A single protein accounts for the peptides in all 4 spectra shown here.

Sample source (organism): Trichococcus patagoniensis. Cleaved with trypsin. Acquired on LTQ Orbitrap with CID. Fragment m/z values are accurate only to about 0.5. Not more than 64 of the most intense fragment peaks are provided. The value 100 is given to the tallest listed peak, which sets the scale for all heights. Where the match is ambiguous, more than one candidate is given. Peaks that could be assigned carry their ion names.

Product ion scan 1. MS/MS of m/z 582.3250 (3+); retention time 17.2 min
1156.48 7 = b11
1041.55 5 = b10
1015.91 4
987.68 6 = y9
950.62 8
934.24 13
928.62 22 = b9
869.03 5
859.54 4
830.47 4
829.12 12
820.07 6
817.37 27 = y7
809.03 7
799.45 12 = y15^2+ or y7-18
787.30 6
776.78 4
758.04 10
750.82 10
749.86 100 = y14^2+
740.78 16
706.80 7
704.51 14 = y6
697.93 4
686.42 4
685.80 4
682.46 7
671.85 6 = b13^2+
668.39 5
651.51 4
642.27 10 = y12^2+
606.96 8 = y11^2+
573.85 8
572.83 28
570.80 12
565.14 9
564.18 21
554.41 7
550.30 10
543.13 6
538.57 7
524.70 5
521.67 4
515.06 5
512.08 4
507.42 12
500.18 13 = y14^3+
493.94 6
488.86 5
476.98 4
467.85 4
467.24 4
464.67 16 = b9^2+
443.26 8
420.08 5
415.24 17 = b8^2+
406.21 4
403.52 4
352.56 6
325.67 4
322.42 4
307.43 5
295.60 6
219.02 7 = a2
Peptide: FVSKAPQAVIDGEKQK
ID confidence: high
Runners-up: none in contention

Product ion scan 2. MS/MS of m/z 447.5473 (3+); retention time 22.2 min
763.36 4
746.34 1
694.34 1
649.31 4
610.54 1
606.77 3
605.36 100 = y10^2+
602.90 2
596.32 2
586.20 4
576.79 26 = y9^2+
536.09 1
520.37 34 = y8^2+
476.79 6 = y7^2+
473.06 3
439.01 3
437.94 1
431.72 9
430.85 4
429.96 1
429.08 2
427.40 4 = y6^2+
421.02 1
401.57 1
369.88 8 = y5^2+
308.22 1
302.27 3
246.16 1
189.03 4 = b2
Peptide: MGISVDYDRER
ID confidence: high
Runners-up: none in contention

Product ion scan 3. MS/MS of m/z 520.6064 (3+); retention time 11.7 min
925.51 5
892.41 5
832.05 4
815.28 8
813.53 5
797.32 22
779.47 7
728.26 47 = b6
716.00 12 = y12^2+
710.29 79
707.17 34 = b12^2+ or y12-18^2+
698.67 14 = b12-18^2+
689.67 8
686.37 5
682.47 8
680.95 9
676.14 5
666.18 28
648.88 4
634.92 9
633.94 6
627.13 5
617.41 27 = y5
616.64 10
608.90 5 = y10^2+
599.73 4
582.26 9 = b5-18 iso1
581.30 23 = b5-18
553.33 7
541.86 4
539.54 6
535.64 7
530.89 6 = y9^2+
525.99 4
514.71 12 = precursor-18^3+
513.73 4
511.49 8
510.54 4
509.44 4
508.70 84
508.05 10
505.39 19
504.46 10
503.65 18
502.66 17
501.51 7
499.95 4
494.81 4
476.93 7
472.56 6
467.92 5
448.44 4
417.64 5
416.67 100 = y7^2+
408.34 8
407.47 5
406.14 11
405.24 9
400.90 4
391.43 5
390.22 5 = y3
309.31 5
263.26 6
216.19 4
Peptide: EVDRVESKLNNEK
ID confidence: high
Runners-up: none in contention

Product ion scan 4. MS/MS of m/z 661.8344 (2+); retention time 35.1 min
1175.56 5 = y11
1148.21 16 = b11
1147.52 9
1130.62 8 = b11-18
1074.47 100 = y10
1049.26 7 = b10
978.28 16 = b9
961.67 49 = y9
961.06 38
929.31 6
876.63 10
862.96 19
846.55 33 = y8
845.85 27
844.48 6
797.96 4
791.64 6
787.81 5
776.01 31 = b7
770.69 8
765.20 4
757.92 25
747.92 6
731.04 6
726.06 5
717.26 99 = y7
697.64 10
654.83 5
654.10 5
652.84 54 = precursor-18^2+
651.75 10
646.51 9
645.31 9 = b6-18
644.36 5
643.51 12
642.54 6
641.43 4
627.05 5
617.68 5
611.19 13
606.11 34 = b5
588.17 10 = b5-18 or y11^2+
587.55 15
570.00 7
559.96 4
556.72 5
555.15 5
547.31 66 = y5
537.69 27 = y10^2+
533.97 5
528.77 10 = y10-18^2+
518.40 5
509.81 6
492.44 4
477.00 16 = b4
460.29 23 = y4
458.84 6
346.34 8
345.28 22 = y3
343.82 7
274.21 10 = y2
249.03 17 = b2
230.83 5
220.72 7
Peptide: FTLDEGLSDAVR
ID confidence: high
Runners-up: none in contention

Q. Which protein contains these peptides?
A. Valine--tRNA ligase (valS, A0A2T5IR62).

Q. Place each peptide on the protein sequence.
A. MGISVDYDRER (137-147), FTLDEGLSDAVR (148-159), EVDRVESKLNNEK (831-843), FVSKAPQAVIDGEKQK (844-859).

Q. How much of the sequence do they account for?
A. 52 of 882 residues (6%).